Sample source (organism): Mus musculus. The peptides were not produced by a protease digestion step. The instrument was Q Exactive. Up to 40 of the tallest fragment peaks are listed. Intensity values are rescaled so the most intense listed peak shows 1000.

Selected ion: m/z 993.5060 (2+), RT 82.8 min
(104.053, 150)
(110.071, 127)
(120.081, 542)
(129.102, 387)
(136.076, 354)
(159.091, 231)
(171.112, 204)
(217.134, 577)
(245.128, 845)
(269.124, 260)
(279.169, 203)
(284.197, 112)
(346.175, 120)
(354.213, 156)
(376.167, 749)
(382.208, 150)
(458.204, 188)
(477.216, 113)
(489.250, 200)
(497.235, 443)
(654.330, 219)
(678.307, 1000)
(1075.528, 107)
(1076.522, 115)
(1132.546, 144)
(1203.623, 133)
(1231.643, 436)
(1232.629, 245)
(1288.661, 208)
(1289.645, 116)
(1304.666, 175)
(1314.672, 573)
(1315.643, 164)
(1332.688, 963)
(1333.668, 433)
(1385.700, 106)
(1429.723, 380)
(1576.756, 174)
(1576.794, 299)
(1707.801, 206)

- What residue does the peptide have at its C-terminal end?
  F (phenylalanine).

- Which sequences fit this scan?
  1. VALLDYREDGVTPFMIF	secure

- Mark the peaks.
  y2	279.17
y5	654.33
b2	171.11
b3	284.20
b9	1075.53
b10	1132.55
b11	1231.64
b12	1332.69
b13	1429.72
b14	1576.79
b12-H2O	1314.67
b12-NH3	1315.64
int. TPF	346.18
int. PFM	376.17
int. TPFM	477.22
int. PFMI	489.25
imm(M)	104.05
imm(F)	120.08
imm(Y)	136.08

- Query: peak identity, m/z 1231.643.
  The peak at m/z 1231.643 is assigned to b11, which represents the first 11 residues (VALLDYREDGV), charge 1+.

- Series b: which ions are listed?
  b2, b3, b9, b10, b11, b12, b13 and b14.

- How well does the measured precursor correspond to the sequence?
  Theoretical m/z = 993.5057, thus error = +0.3 ppm.

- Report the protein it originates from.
  Translationally-controlled tumor protein (Tpt1, P63028), residues 146 to 162.